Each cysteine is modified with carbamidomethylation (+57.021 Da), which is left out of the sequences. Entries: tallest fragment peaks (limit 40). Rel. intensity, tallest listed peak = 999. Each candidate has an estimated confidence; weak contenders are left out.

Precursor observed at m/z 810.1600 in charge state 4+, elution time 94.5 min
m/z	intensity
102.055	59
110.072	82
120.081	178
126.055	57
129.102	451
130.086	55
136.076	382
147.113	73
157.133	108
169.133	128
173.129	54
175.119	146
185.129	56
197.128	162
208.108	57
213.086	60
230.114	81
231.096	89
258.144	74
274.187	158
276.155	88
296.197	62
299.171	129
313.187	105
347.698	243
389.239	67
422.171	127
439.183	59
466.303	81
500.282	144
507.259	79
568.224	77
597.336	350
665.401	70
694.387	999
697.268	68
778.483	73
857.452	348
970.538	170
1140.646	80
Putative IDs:
- Q(deam)PTEEEASSKEDSAPSKPVVGIIYPPPEVR (fair)
- QPTEEEASSKEDSAPSKPVVGIIYPPPEVR selected as M+1 (speculative)
Deamidation and a 13C precursor both add about 1 Da.
Neutral mass: 3236.611 Da
Fragment ions, taking the likeliest candidate: a1 = 102.055; imm(Y) = 136.076; internal-PV-CO = 169.133; y1 = 175.119; internal-PV = 197.128; internal-TE-H2O = 213.086; internal-TE = 231.096; internal-KE = 258.144; y2 = 274.187; internal-PVV = 296.197; y5++ = 299.171; internal-PSK = 313.187; y6++ = 347.698; b4-H2O = 439.183; internal-PVVGI = 466.303; y4 = 500.282; b5-H2O = 568.224; y5 = 597.336; y6 = 694.387; b6-H2O = 697.268; y7 = 857.452; y8 = 970.538; y10 = 1140.646

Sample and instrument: The sample was prepared from Homo sapiens. Sample details: material: peripheral blood mononuclear cells; treatment: inflammatory stimulation; extract: nuclear proteins; method: Q Exactive LC-MS/MS. The proteins underwent trypsin digestion. Precursors were fragmented using HCD.